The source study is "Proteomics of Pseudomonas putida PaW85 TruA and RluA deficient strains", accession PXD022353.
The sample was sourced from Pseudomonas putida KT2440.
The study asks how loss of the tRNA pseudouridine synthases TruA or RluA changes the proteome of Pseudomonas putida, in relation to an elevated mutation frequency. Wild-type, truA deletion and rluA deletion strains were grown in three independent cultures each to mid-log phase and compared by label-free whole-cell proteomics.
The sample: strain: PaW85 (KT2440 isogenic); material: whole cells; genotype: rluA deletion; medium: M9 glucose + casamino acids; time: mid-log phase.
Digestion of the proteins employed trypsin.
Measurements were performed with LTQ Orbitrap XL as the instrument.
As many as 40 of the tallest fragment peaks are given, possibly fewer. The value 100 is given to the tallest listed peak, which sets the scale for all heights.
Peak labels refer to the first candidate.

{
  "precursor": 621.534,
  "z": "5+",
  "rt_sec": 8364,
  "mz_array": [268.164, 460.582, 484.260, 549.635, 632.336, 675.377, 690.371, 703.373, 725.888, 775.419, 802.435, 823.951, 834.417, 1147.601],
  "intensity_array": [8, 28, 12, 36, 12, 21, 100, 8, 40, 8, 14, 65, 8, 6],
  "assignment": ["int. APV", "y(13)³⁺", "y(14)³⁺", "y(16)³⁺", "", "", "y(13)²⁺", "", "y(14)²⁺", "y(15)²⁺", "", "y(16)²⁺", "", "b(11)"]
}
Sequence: SLVSLFAGKDEPAAAPVAPAAEKPAAERSPR
Estimated confidence: weak, 60%
Other contenders: none
Neutral mass: 3102.634 Da